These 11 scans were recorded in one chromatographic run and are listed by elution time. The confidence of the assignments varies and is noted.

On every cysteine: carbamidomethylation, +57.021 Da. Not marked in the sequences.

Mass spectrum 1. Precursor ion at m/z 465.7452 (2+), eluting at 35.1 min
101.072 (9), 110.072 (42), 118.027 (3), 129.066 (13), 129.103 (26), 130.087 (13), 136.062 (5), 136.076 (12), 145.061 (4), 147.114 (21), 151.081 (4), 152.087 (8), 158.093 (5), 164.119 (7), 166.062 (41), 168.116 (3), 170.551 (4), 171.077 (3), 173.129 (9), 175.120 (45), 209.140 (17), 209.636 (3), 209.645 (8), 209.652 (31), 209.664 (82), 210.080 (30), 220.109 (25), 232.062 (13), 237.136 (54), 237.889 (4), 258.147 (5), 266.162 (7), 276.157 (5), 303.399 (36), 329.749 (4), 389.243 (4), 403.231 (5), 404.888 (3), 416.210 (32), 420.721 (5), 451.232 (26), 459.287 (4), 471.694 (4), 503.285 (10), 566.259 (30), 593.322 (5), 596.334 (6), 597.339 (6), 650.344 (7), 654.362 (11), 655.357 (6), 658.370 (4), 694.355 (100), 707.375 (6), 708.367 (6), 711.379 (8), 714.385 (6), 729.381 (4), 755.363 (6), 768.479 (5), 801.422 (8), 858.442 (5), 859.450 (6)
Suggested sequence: VHKDFER - 85%
Calculated monoisotopic mass: 929.4719 Da
Backbone bonds with an ion: 5 of 6
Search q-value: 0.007
Organism: Drosophila melanogaster
Stretches of unproven order: F5-E6
Peaks accounted for: 110.072 is imm. H, 158.093 is y1-NH3, 175.120 is y1, 209.140 is a2, 237.136 is b2, 416.210 is y6 2+, 451.232 is y3, 566.259 is y4, 694.355 is y5

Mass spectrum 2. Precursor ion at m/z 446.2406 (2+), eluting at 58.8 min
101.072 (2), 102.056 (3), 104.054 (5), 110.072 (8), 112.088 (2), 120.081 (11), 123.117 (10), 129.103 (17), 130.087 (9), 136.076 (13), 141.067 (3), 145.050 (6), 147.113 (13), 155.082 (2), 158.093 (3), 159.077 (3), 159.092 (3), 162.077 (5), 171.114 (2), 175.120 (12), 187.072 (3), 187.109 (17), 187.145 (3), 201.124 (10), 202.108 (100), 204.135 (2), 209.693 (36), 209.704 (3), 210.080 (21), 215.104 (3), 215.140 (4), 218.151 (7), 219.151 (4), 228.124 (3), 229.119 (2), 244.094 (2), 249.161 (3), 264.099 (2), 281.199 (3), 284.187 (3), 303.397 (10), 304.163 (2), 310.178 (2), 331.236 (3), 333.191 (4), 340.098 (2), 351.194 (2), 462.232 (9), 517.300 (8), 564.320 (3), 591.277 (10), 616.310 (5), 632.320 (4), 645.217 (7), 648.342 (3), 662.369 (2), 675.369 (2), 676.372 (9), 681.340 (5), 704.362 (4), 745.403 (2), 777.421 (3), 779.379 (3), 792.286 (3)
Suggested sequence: TVTWAGTR - 30% / TGGQSRSAK - 15%
The evidence is split between these peptides.
Peaks accounted for for the first candidate: 112.088 is imm. R-NH3, 158.093 is y1-NH3, 159.092 is imm. W, 175.120 is y1, 201.124 is b2, 333.191 is y3, 616.310 is b6

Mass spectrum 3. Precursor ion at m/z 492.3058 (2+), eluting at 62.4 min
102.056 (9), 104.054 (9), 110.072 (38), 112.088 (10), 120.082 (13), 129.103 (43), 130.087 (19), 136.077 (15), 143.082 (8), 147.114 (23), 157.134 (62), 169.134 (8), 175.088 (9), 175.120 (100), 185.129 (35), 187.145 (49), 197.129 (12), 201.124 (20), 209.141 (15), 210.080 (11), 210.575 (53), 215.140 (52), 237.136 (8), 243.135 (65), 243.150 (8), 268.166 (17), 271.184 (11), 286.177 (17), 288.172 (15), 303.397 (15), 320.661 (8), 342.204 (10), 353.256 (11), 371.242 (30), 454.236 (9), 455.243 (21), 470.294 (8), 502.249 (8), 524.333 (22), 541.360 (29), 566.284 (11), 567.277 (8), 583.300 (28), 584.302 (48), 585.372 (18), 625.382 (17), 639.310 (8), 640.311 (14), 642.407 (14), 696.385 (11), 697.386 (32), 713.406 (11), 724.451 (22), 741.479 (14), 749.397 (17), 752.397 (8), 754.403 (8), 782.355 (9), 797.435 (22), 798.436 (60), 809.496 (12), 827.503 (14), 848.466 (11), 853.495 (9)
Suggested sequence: LEVTPIRR - 55%
Peaks accounted for: 102.056 is imm. E, 112.088 is imm. R-NH3, 175.120 is y1, 215.140 is a2, 243.135 is b2, 271.184 is y4 2+, 342.204 is b3, 371.242 is y6 2+, 524.333 is y4-NH3, 541.360 is y4, 625.382 is y5-NH3, 642.407 is y5, 724.451 is y6-NH3, 741.479 is y6, 809.496 is b7, 853.495 is y7-NH3

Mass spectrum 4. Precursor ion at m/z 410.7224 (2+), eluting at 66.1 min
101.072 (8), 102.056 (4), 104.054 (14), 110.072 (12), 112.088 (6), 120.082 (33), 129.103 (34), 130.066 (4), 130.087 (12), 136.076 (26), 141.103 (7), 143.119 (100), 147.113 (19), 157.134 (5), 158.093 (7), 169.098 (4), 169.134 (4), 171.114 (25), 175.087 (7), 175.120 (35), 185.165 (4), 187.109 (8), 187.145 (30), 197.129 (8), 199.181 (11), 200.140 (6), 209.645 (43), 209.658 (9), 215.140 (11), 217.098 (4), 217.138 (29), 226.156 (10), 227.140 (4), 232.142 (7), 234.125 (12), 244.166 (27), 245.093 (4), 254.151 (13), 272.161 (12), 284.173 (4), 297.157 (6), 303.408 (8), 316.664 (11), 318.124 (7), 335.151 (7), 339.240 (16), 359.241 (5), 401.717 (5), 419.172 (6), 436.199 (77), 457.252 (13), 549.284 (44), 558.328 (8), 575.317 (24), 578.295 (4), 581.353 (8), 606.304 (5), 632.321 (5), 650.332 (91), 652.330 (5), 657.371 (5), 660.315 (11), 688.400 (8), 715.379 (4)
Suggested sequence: GLTLTCR - 90%
Calculated monoisotopic mass: 819.4273 Da
Backbone bonds with an ion: 5 of 6
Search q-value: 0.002
Stretches of unproven order: G1-L2
Peaks accounted for: 112.088 is imm. R-NH3, 143.119 is a2, 158.093 is y1-NH3, 171.114 is b2, 175.120 is y1, 187.145 is internal-LT-CO, 197.129 is internal-LT-H2O, 215.140 is internal-LT, 244.166 is a3, 254.151 is b3-H2O, 272.161 is b3, 316.664 is y5-H2O 2+, 318.124 is y2-NH3, 335.151 is y2, 401.717 is precursor-H2O 2+, 419.172 is y3-NH3, 436.199 is y3, 549.284 is y4, 632.321 is y5-H2O, 650.332 is y5

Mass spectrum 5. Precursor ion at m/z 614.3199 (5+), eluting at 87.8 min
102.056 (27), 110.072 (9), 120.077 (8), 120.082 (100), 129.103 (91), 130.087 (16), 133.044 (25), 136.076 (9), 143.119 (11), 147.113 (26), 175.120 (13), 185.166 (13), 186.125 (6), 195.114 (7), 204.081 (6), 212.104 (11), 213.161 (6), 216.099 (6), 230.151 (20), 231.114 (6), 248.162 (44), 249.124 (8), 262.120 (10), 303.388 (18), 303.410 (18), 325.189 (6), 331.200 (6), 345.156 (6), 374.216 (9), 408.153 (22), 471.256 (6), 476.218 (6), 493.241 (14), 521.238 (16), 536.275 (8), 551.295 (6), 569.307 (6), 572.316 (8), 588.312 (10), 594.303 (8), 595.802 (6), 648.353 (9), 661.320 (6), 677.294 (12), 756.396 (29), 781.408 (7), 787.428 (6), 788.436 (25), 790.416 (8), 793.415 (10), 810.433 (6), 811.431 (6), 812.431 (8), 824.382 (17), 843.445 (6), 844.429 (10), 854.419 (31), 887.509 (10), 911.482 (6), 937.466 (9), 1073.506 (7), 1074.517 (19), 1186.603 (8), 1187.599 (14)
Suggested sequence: none found

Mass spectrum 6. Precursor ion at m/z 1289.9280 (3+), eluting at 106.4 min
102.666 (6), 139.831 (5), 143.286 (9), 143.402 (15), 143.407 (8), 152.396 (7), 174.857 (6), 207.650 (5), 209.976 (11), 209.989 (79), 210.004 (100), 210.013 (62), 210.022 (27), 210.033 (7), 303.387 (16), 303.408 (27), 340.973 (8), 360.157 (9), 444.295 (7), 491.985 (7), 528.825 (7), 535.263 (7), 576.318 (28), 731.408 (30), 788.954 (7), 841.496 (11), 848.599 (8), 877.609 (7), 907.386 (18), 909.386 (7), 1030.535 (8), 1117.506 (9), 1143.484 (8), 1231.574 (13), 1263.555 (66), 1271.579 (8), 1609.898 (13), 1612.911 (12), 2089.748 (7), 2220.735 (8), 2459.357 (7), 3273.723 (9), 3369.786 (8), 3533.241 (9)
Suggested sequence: no reliable match

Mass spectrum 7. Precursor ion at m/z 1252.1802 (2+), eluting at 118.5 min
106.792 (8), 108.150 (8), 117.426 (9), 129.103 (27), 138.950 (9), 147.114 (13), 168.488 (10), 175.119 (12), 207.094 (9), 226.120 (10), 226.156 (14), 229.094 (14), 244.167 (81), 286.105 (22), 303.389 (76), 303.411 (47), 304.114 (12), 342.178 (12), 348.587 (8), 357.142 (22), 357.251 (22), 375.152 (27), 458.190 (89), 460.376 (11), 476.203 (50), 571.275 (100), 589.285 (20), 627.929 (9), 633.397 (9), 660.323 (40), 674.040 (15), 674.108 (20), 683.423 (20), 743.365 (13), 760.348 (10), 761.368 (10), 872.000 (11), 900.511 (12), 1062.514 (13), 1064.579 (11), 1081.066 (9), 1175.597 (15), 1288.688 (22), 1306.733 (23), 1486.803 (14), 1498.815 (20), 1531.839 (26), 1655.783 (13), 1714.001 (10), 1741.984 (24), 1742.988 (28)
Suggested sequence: not identified

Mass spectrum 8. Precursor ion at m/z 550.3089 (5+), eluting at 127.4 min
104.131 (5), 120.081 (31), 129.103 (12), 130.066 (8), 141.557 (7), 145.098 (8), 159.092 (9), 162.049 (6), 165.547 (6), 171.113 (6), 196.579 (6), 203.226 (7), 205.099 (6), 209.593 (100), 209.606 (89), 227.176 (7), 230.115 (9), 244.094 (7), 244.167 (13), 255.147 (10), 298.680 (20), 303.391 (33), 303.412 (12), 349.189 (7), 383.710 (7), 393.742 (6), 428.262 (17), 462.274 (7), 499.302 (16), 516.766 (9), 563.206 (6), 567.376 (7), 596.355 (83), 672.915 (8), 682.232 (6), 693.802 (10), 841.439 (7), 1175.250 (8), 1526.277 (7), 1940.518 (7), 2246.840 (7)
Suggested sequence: none found

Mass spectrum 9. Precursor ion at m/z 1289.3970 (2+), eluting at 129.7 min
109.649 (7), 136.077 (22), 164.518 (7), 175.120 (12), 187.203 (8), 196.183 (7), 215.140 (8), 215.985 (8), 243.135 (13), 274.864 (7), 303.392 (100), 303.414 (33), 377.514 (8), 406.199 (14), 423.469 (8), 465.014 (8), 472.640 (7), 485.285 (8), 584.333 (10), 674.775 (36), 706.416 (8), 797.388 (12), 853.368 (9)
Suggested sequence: unassigned

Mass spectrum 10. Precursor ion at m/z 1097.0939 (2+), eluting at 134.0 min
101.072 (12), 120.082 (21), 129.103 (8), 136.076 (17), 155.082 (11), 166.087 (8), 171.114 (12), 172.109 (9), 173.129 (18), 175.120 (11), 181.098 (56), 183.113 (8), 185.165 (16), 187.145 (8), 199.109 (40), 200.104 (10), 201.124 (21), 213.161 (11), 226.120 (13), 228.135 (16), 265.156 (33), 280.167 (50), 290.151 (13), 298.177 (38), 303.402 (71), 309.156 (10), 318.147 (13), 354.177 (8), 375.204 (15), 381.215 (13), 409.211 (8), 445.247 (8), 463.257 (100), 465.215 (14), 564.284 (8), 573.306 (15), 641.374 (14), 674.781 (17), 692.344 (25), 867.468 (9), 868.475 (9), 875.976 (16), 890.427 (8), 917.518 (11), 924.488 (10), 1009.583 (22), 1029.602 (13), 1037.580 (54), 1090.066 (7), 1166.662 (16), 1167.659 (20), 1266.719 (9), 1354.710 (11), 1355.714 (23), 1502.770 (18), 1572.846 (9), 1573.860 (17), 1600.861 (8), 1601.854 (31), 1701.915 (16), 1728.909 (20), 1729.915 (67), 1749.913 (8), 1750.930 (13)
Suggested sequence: unknown

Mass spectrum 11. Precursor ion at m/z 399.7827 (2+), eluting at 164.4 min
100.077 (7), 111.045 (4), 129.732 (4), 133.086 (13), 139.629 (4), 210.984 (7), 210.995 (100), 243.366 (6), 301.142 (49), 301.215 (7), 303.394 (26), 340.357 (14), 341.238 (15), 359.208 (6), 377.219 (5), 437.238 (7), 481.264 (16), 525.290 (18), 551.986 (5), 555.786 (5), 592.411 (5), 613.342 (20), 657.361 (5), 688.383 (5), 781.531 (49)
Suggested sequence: no reliable match

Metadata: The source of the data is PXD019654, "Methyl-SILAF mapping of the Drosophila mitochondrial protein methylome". Organism: Drosophila melanogaster. Cleaved with trypsin. The experiment used HCD for fragmentation.